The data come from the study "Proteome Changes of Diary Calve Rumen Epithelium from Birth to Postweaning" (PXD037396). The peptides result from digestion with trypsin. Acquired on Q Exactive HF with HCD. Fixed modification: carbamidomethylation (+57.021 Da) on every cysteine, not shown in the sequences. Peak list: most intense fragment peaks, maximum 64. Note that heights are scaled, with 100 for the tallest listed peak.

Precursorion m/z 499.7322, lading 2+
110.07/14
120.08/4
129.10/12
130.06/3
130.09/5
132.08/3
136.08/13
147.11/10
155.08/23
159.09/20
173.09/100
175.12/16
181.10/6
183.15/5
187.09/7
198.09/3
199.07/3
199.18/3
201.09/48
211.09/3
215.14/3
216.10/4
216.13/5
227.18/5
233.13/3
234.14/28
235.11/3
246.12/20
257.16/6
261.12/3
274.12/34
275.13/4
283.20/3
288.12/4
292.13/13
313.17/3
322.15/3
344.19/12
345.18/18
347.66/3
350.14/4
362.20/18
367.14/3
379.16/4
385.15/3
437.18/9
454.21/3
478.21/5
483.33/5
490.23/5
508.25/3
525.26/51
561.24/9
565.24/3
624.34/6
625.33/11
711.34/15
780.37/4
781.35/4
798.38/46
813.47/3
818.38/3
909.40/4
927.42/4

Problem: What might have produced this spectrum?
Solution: AESWYQSK
Probability correct: 0.99

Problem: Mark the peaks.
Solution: y1 = 147.11; y2 = 234.14; y3 = 362.20; y4 = 525.26; y5 = 711.34; y6 = 798.38; y7 = 927.42; b2 = 201.09; b3 = 288.12; y1-H2O = 129.10; y1-NH3 = 130.09; y2-H2O = 216.13; y3-H2O = 344.19; y3-NH3 = 345.18; y5-NH3++ = 347.66; y6-H2O = 780.37; y6-NH3 = 781.35; y7-H2O = 909.40; a2 = 173.09; internal-QS-H2O = 198.09; internal-QS = 216.10; internal-SW-CO = 246.12; internal-SW = 274.12; internal-YQ = 292.13; internal-YQS = 379.16; internal-SWY = 437.18; internal-WYQ = 478.21; internal-SWYQ = 565.24; immonium Y = 136.08; immonium W = 159.09

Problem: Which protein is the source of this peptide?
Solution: Keratin 6A (KRT6B, A0AAF6ZD56), residues 373 to 380 (not unique: other genes encoding it, 2).

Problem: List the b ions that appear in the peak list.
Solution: b2 and b3.